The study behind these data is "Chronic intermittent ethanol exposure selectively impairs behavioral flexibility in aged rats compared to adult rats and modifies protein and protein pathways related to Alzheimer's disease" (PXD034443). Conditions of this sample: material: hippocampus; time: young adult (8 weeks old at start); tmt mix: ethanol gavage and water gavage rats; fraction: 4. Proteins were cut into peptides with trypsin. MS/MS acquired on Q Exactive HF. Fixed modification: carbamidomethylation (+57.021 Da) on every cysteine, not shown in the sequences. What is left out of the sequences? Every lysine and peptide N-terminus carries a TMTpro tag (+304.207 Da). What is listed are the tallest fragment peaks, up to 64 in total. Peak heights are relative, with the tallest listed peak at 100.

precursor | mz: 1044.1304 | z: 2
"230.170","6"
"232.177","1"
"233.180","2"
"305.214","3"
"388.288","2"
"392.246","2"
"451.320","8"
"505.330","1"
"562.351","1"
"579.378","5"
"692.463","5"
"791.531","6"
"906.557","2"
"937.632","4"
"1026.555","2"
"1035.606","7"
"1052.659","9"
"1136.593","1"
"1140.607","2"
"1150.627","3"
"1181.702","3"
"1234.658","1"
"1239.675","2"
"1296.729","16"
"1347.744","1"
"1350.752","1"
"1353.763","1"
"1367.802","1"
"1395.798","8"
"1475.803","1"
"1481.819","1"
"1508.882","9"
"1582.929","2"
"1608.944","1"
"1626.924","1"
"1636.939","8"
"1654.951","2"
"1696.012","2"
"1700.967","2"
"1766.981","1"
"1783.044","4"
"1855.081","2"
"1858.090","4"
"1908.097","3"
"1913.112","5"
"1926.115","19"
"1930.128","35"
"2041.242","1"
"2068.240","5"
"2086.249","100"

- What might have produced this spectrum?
  SLKDEDVLQK
Conf.: firm, 99%
Next best: n/a

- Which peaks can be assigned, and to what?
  {"1296.729": "b6", "1052.659": "b4", "1508.882": "b8", "1636.939": "b9", "1395.798": "b7", "451.320": "y1", "1035.606": "y6", "791.531": "y4", "692.463": "y3", "579.378": "y2", "937.632": "b3", "305.214": "intact tag", "1150.627": "y7", "1181.702": "b5", "1582.929": "y8", "906.557": "y5", "1696.012": "y9", "392.246": "b1", "1608.944": "a9", "1367.802": "a7", "505.330": "b2", "562.351": "y2-NH3"}

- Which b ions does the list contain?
  b1, b2, b3, b4, b5, b6, b7, b8 and b9.

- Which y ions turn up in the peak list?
  y1, y2, y3, y4, y5, y6, y7, y8 and y9.

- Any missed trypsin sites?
  1; cleavage was missed after K3.